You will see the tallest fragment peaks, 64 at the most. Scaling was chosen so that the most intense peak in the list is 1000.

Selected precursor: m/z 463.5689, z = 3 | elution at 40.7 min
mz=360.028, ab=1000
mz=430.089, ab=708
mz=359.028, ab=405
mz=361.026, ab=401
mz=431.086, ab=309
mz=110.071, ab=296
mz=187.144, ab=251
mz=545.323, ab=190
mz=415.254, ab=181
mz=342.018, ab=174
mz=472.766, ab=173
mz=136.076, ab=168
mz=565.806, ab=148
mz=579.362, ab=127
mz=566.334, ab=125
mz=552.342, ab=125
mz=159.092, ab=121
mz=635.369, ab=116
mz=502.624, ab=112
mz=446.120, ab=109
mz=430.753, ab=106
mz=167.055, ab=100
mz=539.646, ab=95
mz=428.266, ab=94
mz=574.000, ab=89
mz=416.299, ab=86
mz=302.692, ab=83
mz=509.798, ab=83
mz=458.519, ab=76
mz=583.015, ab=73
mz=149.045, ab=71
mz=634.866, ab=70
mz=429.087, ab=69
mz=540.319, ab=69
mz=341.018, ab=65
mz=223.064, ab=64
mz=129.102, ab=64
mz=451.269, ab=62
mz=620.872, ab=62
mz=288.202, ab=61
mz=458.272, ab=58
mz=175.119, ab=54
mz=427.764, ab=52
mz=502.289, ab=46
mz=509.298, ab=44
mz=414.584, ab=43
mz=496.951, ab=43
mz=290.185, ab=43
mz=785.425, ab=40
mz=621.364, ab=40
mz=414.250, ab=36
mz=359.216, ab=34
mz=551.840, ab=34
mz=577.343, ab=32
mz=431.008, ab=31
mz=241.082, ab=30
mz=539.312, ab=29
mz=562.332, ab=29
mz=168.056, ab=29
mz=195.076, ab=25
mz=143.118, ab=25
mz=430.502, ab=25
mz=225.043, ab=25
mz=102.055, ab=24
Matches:
1. EEWDARQSVIR 90%
Modifications: none
Formula: C59H93N19O20
Theoretical neutral mass: 1387.6844 Da
Precursor mass error: +0.3 ppm
Bond coverage: 5 of 10
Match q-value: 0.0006
Protein: ADP-ribosylation factor-like protein 6-interacting protein 4 (Arl6ip4, Q9JM93)
Protein positions: 167-177
Organism: Mus musculus
Residues the ladder does not order: A5-V9
Peak assignments: 415.254 [y7²⁺] | 472.766 [y8²⁺] | 565.806 [y9²⁺] | 159.092 [immonium W] | 288.202 [y2] | 175.119 [y1] | 241.082 [b2-H2O] | 102.055 [a1]

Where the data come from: The sample was prepared from Mus musculus. Digestion: trypsin. Instrument = Q Exactive HF-X; fragmentation = HCD.